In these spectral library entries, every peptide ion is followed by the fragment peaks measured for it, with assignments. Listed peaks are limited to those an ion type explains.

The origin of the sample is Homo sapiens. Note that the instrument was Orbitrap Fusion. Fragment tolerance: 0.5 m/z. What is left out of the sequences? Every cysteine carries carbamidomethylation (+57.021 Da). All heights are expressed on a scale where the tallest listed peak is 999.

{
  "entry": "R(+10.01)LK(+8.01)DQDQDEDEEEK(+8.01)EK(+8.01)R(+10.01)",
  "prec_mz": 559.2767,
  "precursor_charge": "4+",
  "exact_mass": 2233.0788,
  "mz_array": [185.09, 266.06, 321.16, 358.23, 450.34, 487.40, 531.37, 554.96, 609.23, 715.34],
  "intensity_array": [733, 502, 708, 432, 572, 545, 886, 999, 889, 670],
  "ion": ["y(1)", "b(4)^2", "y(2)", "y(5)^2", "y(3)", "y(7)^2", "b(4)", "prec-H2O^4", "y(9)^2", "y(5)"]
}
How sure: 99%

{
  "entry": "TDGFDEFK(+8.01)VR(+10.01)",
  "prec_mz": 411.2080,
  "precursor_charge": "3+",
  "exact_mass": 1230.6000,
  "mz_array": [120.12, 143.05, 185.12, 189.08, 199.11, 217.10, 233.10, 274.11, 284.15, 393.19, 420.27, 567.37, 696.38, 811.42],
  "intensity_array": [999, 398, 299, 73, 128, 158, 81, 71, 167, 99, 139, 190, 147, 249],
  "ion": ["immonium F", "y(2)^2", "y(1)", "a(2)", "b(2)-H2O", "b(2)", "y(5)^3", "b(3)", "y(2)", "a(4)", "y(3)", "y(4)", "y(5)", "y(6)"]
}
How sure: 99%